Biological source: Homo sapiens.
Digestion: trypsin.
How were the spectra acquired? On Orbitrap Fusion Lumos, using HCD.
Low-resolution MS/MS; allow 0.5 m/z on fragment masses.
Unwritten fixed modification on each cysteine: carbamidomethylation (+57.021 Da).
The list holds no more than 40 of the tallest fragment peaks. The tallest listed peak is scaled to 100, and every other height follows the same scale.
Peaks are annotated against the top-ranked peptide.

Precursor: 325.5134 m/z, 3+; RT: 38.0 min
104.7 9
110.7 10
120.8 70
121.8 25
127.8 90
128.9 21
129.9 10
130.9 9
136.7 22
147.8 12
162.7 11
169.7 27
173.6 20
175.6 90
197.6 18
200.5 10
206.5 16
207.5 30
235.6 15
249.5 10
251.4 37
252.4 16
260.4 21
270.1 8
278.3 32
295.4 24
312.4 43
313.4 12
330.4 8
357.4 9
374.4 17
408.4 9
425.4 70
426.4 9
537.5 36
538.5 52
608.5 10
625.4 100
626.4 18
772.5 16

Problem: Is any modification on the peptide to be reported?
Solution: No, none.

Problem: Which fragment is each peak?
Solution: y2 = 312.4, y3 = 425.4, y4 = 538.5, y4 2+ = 270.1, y5 = 625.4, y6 = 772.5, y5-NH3 = 608.5, y3 iso1 = 426.4, y5 iso1 = 626.4

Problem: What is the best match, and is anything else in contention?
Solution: AMFSLLHR (secure)